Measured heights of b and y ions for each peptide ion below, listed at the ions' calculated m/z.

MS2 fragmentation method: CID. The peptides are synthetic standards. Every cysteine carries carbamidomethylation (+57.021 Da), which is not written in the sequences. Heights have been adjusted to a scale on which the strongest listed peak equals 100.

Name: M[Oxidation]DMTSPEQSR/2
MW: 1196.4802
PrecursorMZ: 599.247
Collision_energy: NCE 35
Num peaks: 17
175.119 2 y1+
262.151 9 y2+
263.070 28 b2+
390.210 8 y3+
394.110 49 b3+
495.158 34 b4+
519.252 7 y4+
525.730 1 y9++
582.190 26 b5+
616.305 100 y5+
703.337 82 y6+
804.385 87 y7+
808.285 3 b7+
935.425 23 y8+
936.344 14 b8+
1023.376 3 b9+
1050.452 4 y9+

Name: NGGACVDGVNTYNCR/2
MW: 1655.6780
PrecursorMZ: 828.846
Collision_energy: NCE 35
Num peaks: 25
300.130 7 b4+
335.150 9 y2+
449.193 31 y3+
460.161 3 b5+
559.229 10 b6+
599.269 2 y10++
612.256 31 y4+
674.256 28 b7+
679.285 11 y11++
713.304 35 y5+
714.803 19 y12++
731.278 3 b8+
743.314 7 y13++
771.825 9 y14++
926.415 13 y7+
944.389 10 b10+
983.436 70 y8+
1045.437 9 b11+
1098.463 100 y9+
1197.532 32 y10+
1208.500 8 b12+
1322.543 6 b13+
1357.562 28 y11+
1428.599 3 y12+
1482.574 2 b14+

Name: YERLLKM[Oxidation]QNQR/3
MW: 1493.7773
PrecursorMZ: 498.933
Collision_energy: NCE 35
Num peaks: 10
346.661 40 y5++
402.242 20 b6++
417.220 40 y3+
449.214 20 b3+
545.279 80 y4+
601.843 20 y9++
666.364 20 y10++
675.382 100 b5+
692.314 60 y5+
803.477 80 b6+